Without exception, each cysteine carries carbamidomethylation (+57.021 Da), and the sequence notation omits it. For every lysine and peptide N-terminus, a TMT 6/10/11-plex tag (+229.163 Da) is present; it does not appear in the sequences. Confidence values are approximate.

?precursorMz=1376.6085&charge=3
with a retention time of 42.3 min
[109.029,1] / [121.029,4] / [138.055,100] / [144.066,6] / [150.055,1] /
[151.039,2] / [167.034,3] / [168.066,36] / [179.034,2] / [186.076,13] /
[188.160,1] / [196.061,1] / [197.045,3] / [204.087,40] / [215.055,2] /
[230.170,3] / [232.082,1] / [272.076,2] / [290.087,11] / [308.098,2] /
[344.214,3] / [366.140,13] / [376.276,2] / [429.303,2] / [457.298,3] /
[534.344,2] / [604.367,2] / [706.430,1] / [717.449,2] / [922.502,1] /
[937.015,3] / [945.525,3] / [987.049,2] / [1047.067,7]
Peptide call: NLFLN(+2236.76)HSETASAK via the M+1 peak (prob. 90%)
Formula: C162[13C]8H274N26[15N]2O88 | From protein: Haptoglobin (Hp, Q61646) | Stretches of unproven order: N5-H6, S7-E8, T9-A10, S11-A12
Fragment matches:
ion	m/z
y1	376.276
y3	534.344
y5	706.430
y7	922.502
b1	344.214
b2	457.298
b3	604.367
b4	717.449
a2	429.303
HexNAc fragment oxonium	138.055
HexNAc fragment oxonium	144.066
HexNAc-2H2O oxonium	168.066
HexNAc-H2O oxonium	186.076
HexNAc oxonium	204.087
NeuGc-H2O oxonium	290.087
NeuGc oxonium	308.098
HexHexNAc oxonium	366.140
Y0^2+	945.525
Y1^2+	1047.067
whole tag	230.170

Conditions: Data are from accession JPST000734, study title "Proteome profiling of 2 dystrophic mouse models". In terms of species, the sample is from Mus musculus. Experimental condition: strain: C57BL/6 background; material: tibialis anterior muscle; health: mixed: healthy and Duchenne muscular dystrophy models; multiplexed genotypes: wild type, mdx, mdx52 (3 mice each); fraction: IEF fraction 08. Enzyme used for proteolysis: trypsin. The mass spectrometer used was Q Exactive, with HCD as the fragmentation method.